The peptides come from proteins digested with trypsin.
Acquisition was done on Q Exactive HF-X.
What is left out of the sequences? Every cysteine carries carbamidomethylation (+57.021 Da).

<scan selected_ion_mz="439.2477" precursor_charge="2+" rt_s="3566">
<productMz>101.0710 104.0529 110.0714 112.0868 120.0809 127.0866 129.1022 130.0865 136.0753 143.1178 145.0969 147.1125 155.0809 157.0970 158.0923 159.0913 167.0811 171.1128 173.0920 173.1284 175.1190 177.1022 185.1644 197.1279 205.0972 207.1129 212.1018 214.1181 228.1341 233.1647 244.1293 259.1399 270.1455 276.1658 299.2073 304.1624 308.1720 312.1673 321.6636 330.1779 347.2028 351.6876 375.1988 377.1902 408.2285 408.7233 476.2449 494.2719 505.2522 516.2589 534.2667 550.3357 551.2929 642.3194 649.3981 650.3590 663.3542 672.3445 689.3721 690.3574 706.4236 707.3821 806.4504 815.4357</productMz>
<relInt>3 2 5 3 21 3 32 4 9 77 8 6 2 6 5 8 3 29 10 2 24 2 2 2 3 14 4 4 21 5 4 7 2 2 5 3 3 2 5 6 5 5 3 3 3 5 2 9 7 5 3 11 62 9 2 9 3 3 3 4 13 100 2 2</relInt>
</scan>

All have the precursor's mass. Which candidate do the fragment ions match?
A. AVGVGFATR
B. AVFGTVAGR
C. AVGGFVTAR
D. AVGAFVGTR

The peptide is AVGVGFATR (A). The matched b and y ions number 10 for A, 6 for B, 7 for C and 7 for D.

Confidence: 99%
Fragment ions: 112.0868 = imm(R-NH3); 120.0809 = imm(F); 129.1022 = internal VG-CO; 143.1178 = a2; 145.0969 = internal AT-CO; 155.0809 = internal AT-H2O; 157.0970 = internal VG; 158.0923 = y1-NH3; 171.1128 = b2; 173.0920 = internal AT; 175.1190 = y1; 177.1022 = internal GF-CO; 205.0972 = internal GF; 214.1181 = internal GVG; 228.1341 = b3; 259.1399 = y2-NH3; 276.1658 = y2; 304.1624 = internal VGF; 330.1779 = y3-NH3; 347.2028 = y3; 494.2719 = y4; 534.2667 = y5-NH3; 551.2929 = y5; 650.3590 = y6; 689.3721 = y7-H2O; 690.3574 = y7-NH3; 707.3821 = y7; 806.4504 = y8